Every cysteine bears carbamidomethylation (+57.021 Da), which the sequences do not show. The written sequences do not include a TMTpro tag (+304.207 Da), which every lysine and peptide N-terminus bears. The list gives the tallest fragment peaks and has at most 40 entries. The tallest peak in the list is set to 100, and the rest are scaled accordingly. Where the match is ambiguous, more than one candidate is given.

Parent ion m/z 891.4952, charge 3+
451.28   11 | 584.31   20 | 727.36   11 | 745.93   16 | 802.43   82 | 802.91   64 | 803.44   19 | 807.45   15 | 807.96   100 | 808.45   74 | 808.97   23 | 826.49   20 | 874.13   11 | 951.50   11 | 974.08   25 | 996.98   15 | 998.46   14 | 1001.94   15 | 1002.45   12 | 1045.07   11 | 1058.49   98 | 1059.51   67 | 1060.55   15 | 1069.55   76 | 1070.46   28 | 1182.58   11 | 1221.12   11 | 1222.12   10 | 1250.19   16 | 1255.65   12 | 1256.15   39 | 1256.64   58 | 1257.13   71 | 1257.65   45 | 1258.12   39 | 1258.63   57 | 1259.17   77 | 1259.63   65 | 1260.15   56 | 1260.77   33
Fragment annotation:
y4: 584.31
y8: 1058.49
y9²⁺ +K: 745.93
y10²⁺ +L: 802.43
b4: 727.36
b5 +V: 826.49
b7 +QD: 1069.55
b8 +L: 1182.58
b9²⁺ +K: 807.96
b13²⁺: 1045.07
a2: 451.28
y8 isotope: 1059.51
b7 isotope: 1070.46
Sequence: SSFTVQDLKPFTEYVFR
Probability: 0.90
PTMs: only the fixed ones; Calculated mass: 2671.4507 Da; Bonds covered: 6 of 16

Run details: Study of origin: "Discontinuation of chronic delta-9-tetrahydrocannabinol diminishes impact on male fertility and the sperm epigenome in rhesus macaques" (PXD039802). The biological material was derived from Macaca mulatta. Sample details: run type: fraction series; material: seminal fluid; mixed conditions: pre-THC, moderate THC, heavy THC and post-discontinuation samples plus pooled reference. Proteins were subjected to digestion with trypsin. Data were collected on Orbitrap Fusion. Fragment m/z values are accurate only to about 0.5.